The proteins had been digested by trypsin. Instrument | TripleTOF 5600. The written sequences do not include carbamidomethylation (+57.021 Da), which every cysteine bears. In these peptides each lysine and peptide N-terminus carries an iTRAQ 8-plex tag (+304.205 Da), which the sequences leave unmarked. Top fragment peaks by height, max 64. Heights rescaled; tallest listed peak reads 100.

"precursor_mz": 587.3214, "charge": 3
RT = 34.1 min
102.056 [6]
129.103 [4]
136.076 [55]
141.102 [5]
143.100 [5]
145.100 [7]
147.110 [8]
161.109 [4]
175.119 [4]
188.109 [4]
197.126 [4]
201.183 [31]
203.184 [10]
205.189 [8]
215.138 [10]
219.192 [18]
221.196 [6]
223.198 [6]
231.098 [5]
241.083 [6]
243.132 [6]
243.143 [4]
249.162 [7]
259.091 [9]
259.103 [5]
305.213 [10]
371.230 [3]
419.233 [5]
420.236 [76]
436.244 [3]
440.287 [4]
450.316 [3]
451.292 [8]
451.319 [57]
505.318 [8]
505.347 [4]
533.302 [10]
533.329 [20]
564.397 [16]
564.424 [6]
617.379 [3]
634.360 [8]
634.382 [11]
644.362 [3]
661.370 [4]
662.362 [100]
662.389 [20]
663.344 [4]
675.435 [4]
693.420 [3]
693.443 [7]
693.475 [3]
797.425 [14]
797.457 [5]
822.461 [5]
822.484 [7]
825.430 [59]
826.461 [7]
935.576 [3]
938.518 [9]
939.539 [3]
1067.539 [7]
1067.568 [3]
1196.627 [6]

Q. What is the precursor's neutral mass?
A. 1758.942 Da, i.e. (m/z − 1.00728) × 3.

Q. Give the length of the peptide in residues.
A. Residue count: 9.

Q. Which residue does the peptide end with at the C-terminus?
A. Lysine (K)

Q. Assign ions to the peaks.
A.
* 102.056 = imm(E)
* 136.076 = imm(Y)
* 215.138 = int LE-CO
* 231.098 = int EE-CO
* 241.083 = int EE-H2O
* 243.132 = int LE
* 259.091 = int EE
* 305.213 = whole tag
* 420.236 = b1
* 451.319 = y1
* 533.329 = b2
* 564.397 = y2
* 634.382 = a3
* 644.362 = b3-H2O
* 662.362 = b3
* 675.435 = y3-H2O
* 693.443 = y3
* 822.484 = y4
* 825.430 = b4
* 935.576 = y5
* 938.518 = b5
* 1067.568 = b6

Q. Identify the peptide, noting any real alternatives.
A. DLEYIEELK
Estimated probability: 99%

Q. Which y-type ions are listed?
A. y1, y2, y3, y4 and y5.

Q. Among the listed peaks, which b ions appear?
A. b1, b2, b3, b4, b5 and b6.